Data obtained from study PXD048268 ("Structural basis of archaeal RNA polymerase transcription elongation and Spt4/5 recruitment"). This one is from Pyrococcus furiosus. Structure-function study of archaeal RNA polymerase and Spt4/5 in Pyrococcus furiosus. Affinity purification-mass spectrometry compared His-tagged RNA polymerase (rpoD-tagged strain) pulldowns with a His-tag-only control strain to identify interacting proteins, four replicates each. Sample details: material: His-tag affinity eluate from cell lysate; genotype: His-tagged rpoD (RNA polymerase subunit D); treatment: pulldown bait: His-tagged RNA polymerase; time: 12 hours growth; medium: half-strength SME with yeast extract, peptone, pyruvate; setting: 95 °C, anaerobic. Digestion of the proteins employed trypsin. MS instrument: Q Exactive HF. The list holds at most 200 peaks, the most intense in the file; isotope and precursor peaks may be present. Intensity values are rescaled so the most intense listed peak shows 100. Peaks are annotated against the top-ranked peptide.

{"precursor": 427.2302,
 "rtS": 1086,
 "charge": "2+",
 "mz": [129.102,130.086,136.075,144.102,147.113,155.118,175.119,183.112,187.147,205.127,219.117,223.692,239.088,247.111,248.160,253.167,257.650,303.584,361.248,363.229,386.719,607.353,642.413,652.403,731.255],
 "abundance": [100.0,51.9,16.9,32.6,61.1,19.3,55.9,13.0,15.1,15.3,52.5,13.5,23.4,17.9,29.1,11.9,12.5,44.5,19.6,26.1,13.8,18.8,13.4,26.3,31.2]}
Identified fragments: 147.113 (y1+), 248.160 (y2+), 361.248 (y3+), 607.353 (y5+), 247.111 (b2+), 129.102 (y1-H2O+), 130.086 (y1-NH3+), 183.112 (b2-CH4SO+), 219.117 (a2+)
Hits:
  M[+15.9949]VM[+15.9949]VITK	0.99
PTMs: oxidation on M1 and oxidation on M3
Chemical formula: C36H68N8O11S2
Calculated mass: 852.4449 Da
Error: +1.1 ppm
Bond coverage: 4 of 6
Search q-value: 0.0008
Precursor neutral mass: 852.446 Da
Stretches of unproven order: M1-V2, M3-V4